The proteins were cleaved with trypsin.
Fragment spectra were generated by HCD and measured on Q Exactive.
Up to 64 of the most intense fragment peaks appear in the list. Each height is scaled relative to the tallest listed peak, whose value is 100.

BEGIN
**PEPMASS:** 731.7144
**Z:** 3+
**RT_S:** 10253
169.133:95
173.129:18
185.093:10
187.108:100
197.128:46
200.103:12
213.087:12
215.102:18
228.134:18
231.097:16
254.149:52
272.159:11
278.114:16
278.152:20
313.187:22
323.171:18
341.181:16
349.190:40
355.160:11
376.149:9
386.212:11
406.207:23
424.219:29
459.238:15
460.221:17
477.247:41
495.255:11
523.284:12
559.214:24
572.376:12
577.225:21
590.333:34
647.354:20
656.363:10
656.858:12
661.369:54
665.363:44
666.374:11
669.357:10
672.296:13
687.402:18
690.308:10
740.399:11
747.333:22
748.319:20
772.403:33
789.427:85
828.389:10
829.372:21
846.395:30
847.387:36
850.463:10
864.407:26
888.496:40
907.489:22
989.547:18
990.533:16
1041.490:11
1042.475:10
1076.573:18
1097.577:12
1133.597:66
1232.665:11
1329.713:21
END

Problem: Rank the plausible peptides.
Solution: ETYNSLGVPVGSTVQAIQAMK (confident)

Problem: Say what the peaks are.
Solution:
169.13  int(VP-CO)
197.13  int(VP)
200.10  int(QA)
213.09  b2-H2O
228.13  int(VQ)
231.10  b2
254.15  int(GVP)
278.11  int(YN)
278.15  y2
313.19  int(QAI)
341.18  int(PVGS)
349.19  y3
376.15  b3-H2O
459.24  y4-H2O
460.22  y4-NH3
477.25  y4
577.23  b5-H2O
590.33  y5
656.36  y13-H2O++
661.37  y6
665.36  y13++
690.31  b6-H2O
747.33  b7-H2O
748.32  b7-NH3
772.40  y7-NH3
789.43  y7
846.40  b8-H2O
847.39  b8-NH3
864.41  b8
888.50  y8
989.55  y9
1076.57  y10
1133.60  y11
1232.67  y12
1329.71  y13

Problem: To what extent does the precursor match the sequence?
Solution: A theoretical m/z of 731.7122 puts the error at +3.0 ppm.

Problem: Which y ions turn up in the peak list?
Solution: y2, y3, y4, y5, y6, y7, y8, y9, y10, y11, y12 and y13.

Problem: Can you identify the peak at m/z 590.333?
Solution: The ion at m/z 590.333 is y5, corresponding to the last 5 residues (IQAMK), charge 1+.

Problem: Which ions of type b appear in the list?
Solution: b2 and b8.